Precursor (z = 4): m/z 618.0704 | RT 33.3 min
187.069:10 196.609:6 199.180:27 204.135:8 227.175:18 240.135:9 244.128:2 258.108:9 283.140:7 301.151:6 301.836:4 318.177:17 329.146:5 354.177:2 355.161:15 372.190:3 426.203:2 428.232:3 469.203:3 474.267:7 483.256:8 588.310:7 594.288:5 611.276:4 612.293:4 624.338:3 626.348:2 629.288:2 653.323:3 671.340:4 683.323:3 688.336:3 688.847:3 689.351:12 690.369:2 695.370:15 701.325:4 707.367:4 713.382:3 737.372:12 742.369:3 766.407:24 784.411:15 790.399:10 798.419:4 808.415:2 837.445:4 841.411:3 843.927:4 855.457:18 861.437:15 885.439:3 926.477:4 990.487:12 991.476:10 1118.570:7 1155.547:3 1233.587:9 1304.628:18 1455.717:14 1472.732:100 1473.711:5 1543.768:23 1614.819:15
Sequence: LLAGEAASAAAAPAADKEATTNGVNGK
Match probability: 0.99
Share of listed intensity explained: 81%
Cleavages seen: 19 of 26
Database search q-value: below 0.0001
Protein's organism: Sordaria macrospora
Measured neutral mass: 2468.252 Da
Matched peaks: 204.14: y2 | 318.18: y3 | 474.27: y5 | 588.31: y6 | 689.35: y7 | 790.40: y8 | 861.44: y9 | 990.49: y10 | 1118.57: y11 | 1233.59: y12 | 1304.63: y13 | 688.34: y14++ | 1472.73: y15 | 1543.77: y16 | 1614.82: y17 | 227.18: b2 | 626.35: b7 | 713.38: b8 | 784.41: b9 | 855.46: b10 | 926.48: b11 | 301.15: y3-NH3 | 671.34: y7-H2O | 1455.72: y15-NH3 | 695.37: b8-H2O | 766.41: b9-H2O | 837.45: b10-H2O | 199.18: a2 | 187.07: int GE | 240.14: int AAP | 244.13: int DK | 258.11: int AGE | 329.15: int AGEA | 355.16: int PAAD | 483.26: int PAADK | 612.29: int PAADKE

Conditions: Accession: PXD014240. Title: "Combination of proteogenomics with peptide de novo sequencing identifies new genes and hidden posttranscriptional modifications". The biological material was derived from Sordaria macrospora. Sample conditions: strain: R19027 (wild type); genotype: wild type; genome: PRJNA391581; material: mycelium; time: 7 days; medium: BMM liquid medium; method: trypsin digestion, pH 8. Digestion protease: trypsin.